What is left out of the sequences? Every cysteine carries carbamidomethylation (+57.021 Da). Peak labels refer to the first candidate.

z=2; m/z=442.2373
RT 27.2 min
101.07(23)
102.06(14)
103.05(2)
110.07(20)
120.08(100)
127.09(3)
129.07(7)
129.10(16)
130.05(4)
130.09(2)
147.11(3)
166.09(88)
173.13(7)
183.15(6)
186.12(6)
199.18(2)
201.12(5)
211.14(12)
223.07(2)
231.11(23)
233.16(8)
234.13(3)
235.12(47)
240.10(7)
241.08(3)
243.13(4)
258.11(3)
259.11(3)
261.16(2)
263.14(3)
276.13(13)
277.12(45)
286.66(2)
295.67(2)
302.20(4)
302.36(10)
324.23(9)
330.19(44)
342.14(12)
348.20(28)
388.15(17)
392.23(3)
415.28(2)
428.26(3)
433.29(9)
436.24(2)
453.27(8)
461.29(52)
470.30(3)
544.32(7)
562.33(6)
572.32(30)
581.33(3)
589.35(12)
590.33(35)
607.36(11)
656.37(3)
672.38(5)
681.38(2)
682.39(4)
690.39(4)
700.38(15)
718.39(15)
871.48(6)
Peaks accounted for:
120.08: imm F
166.09: y1
461.29: b4
235.12: b2
277.12: y2-NH3
330.19: b3-H2O
590.33: b5
572.32: b5-H2O
348.20: b3
101.07: imm Q
110.07: imm H
718.39: b6
700.38: b6-H2O
102.06: imm E
276.13: y2-H2O
211.14: internal PI
324.23: internal PIL
433.29: a4
453.27: internal PILE
240.10: internal EQ-H2O
562.33: a5
183.15: internal PI-CO
690.39: a6
243.13: internal LE
258.11: internal EQ
581.33: internal PILEQ
295.67: b5^2
286.66: b5-H2O^2
Rank 1: HPILEQF - 0.95
Mods: none
Neutral mass: 882.460 Da
Peptide ends: one end was not made by the enzyme
Order taken from the database: H1-P2

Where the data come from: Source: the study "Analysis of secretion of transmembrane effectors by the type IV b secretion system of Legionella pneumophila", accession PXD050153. Biological source: Legionella pneumophila. Enzymatic digestion was performed using trypsin. The instrument in this experiment was Q Exactive; ions were fragmented by HCD.